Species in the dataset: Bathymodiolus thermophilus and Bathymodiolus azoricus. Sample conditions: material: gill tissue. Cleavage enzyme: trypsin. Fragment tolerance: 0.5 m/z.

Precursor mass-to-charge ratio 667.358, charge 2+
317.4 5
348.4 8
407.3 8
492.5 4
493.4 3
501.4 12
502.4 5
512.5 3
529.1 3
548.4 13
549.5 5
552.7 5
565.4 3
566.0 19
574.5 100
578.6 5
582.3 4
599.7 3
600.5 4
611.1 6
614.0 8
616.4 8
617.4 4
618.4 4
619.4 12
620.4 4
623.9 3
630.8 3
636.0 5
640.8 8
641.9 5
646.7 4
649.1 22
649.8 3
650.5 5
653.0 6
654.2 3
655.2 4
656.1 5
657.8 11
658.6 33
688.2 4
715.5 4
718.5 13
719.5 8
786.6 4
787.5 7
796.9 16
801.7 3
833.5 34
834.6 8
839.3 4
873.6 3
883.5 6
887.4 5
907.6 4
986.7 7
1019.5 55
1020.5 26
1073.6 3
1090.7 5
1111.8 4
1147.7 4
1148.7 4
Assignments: 348.4 -> y3 +SNK, 548.4 -> y5 +SI, 619.4 -> y6 +A, 718.5 -> y7 +V, 833.5 -> y8 +D, 1019.5 -> y9 +W, 1147.7 -> y10 +K, 574.5 -> y10²⁺, 623.9 -> y11²⁺ +V, 501.4 -> b4, 616.4 -> b5 +D, 715.5 -> b6 +V, 786.6 -> b7 +A, 873.6 -> b8 +S, 986.7 -> b9 +I, 1073.6 -> b10 +S, 658.6 -> parent-H2O²⁺, 502.4 -> b4 M+1, 549.5 -> y5 M+1, 617.4 -> b5 M+1, 620.4 -> y6 M+1, 719.5 -> y7 M+1, 834.6 -> y8 M+1, 1020.5 -> y9 M+1
Putative IDs: {"SVKWDVASISNK": "99%"}
Backbone bonds with an ion: 10 of 11